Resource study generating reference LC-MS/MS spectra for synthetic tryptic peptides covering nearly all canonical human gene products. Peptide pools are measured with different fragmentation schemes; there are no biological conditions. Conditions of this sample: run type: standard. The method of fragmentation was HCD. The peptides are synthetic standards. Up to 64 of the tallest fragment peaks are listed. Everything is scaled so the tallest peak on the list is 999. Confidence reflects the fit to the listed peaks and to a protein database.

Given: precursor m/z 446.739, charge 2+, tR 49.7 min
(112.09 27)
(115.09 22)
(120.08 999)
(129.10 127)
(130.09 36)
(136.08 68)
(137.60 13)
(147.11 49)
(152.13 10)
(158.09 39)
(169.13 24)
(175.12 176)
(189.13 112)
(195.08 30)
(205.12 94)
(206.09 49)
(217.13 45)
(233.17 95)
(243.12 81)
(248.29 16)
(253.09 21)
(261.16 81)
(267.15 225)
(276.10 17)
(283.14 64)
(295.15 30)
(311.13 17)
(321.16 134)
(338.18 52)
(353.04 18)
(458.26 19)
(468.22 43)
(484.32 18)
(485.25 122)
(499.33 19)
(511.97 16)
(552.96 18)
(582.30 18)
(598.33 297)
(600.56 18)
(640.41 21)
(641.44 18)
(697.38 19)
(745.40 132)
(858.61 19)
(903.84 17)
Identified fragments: 175.12 [y1 +R], 338.18 [y2 +Y], 485.25 [y3 +F], 598.33 [y4 +L], 745.40 [y5 +F], 295.15 [b2 +FF], 158.09 [y1-NH3], 321.16 [y2-NH3], 468.22 [y3-NH3], 267.15 [a2], 233.17 [int. FL-CO], 261.16 [int. FL], 112.09 [imm(R-NH3)], 120.08 [imm(F)], 136.08 [imm(Y)]
Best match: FFLFYR
Chance of being right: 99%
Monoisotopic mass: 891.4643 Da | Intensity explained: 70% | Cleavages seen: 5 of 5 | Order not shown by the fragments: none